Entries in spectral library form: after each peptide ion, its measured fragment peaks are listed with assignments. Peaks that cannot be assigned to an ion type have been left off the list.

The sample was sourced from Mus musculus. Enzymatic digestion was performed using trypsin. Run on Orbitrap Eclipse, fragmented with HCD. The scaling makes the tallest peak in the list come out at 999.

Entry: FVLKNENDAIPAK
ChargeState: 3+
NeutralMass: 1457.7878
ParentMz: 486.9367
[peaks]
120.080   999 <imm(F)> | 129.102   539 <y1-H2O+> | 130.086   87 <y1-NH3+>
141.102   53 <internal PA-CO> | 147.113   192 <y1+> | 169.097   98 <internal PA>
218.150   145 <y2+> | 219.149   766 <a2+> | 242.186   100 <internal LK>
247.144   160 <b2+> | 297.193   38 <y3-H2O+> | 315.203   937 <y3+>
428.287   84 <y4+> | 499.325   73 <y5+> | 550.291   137 <y10++>
606.834   106 <y11++> | 614.350   82 <y6+> | 857.433   39 <y8+>
954.459   42 <y9-NH3+> | 971.478   168 <y9+>
How sure: almost certain

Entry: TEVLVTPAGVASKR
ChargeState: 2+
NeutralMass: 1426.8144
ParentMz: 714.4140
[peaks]
175.119   104 <y1+> | 185.165   71 <internal VL-CO> | 201.123   49 <internal VT>
203.102   150 <a2+> | 213.159   120 <internal VL> | 231.097   632 <b2+>
312.156   41 <b3-H2O+> | 314.207   48 <internal LVT> | 330.166   650 <b3+>
393.235   148 <y8++> | 415.254   48 <a4+> | 425.238   63 <b4-H2O+>
443.250   253 <b4+> | 443.759   67 <y9++> | 461.283   30 <y4+>
514.321   31 <a5+> | 524.307   32 <b5-H2O+> | 542.318   51 <b5+>
549.832   30 <y11++> | 599.364   36 <y12++> | 617.375   55 <y6+>
643.368   33 <b6+> | 688.409   50 <y7+> | 768.433   51 <y8-NH3+>
785.462   999 <y8+> | 886.509   907 <y9+> | 985.578   553 <y10+>
1098.660   290 <y11+> | 1197.726   88 <y12+>
How sure: almost certain

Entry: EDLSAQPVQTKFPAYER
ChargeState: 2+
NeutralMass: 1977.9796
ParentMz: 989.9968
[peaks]
175.119   131 <y1+> | 245.076   167 <b2+> | 325.185   81 <internal QPV>
340.152   54 <b3-H2O+> | 358.161   102 <b3+> | 427.187   101 <b4-H2O+>
635.316   341 <y5+> | 659.360   57 <y11-H2O++> | 668.359   102 <y11++>
701.394   61 <internal PVQTKF> | 723.382   79 <y12-H2O++> | 723.871   100 <y12-NH3++>
782.381   177 <y6+> | 910.467   128 <y7+> | 1011.524   227 <y8+>
1139.578   162 <y9+> | 1238.651   106 <y10+> | 1318.699   56 <y11-NH3+>
1335.704   999 <y11+> | 1463.772   85 <y12+>
How sure: almost certain